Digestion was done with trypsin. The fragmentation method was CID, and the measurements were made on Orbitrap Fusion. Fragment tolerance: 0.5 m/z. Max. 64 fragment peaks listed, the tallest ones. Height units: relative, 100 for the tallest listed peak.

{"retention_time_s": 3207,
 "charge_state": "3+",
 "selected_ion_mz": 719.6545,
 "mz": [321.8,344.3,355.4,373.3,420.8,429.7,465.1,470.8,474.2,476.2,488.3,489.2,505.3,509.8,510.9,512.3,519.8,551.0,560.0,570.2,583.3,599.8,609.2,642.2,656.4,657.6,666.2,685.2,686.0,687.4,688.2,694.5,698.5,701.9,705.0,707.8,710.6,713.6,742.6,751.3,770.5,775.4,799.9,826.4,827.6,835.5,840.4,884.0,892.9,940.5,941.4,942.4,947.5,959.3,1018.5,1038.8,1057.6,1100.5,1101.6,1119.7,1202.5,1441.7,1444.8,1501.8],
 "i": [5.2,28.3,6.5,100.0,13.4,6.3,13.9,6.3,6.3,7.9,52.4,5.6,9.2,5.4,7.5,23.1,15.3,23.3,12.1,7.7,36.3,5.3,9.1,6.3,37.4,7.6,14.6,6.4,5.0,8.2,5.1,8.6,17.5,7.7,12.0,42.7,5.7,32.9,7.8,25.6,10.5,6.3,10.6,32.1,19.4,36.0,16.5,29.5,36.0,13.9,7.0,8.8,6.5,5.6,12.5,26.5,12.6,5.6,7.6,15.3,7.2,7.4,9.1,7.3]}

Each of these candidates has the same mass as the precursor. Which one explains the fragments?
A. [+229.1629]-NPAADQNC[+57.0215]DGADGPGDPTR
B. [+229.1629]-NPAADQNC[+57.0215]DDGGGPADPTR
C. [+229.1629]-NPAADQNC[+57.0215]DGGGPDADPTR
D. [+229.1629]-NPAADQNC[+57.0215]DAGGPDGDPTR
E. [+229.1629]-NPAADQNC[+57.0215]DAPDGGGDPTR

Answer B: [+229.1629]-NPAADQNC[+57.0215]DDGGGPADPTR.

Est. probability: 99%
Annotated peaks:
y3: 373.3
y4: 488.3
y6: 656.4
y7: 713.6
y8: 770.5
y10: 942.4
y11: 1057.6
y12(2+): 609.2
b1: 344.3
b3: 512.3
b4: 583.3
b5: 698.5
b7: 940.5
b7(2+): 470.8
b8: 1100.5
b8(2+): 551.0
b11(2+): 694.5
b13: 1501.8
b13(2+): 751.3
b14(2+): 799.9
b15(2+): 835.5
b16(2+): 892.9
y14-H2O: 1441.7
b13-H2O(2+): 742.6
b16-H2O(2+): 884.0
b10(2+) or y13(2+): 666.2
b6 or b15-H2O(2+): 826.4
y4 M+1: 489.2